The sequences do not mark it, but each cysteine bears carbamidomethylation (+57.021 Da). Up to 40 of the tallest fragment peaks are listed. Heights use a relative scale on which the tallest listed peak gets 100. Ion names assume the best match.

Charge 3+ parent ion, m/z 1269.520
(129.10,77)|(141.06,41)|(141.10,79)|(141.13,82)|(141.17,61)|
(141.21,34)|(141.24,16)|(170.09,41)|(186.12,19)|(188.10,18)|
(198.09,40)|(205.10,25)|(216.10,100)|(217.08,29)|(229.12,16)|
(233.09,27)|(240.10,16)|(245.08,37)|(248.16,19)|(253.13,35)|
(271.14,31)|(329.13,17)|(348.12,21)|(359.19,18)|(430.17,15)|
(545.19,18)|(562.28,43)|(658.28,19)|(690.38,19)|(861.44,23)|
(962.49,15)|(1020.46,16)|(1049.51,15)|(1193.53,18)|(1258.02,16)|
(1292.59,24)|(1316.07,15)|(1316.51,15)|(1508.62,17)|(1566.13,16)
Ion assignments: 248.16 [y2] | 562.28 [y5] | 690.38 [y6] | 861.44 [y8] | 962.49 [y9] | 1049.51 [y10] | 1292.59 [y12] | 1193.53 [y22++] | 1258.02 [y23++] | 1508.62 [y27++] | 1566.13 [y28++] | 216.10 [b3] | 129.10 [y1-H2O] | 359.19 [y3-NH3] | 198.09 [b3-H2O] | 329.13 [b4-H2O] | 430.17 [b5-H2O] | 658.28 [b7-H2O] | 188.10 [a3] | 348.12 [internal MTD]
Proposed peptides:
#1 GGTMTDLDEQEDESMETTGKDEDENSTGNKGEQTK [0.90]
Mods: none
Matched intensity: 46%
Protein: SWI/SNF complex subunit SMARCC2 (SMARCC2, Q8TAQ2)
Location: 374-408
Taxon: Homo sapiens
Precursor neutral mass: 3805.538 Da

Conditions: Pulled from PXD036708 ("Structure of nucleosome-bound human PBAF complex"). organism=Homo sapiens. Recorded for this sample: strain: Expi293F; material: purified recombinant PBAF complex bound to acetylated nucleosome; treatment: DSS cross-linking with ADP-BeF3. Cleaved with trypsin. Acquired on Q Exactive with HCD.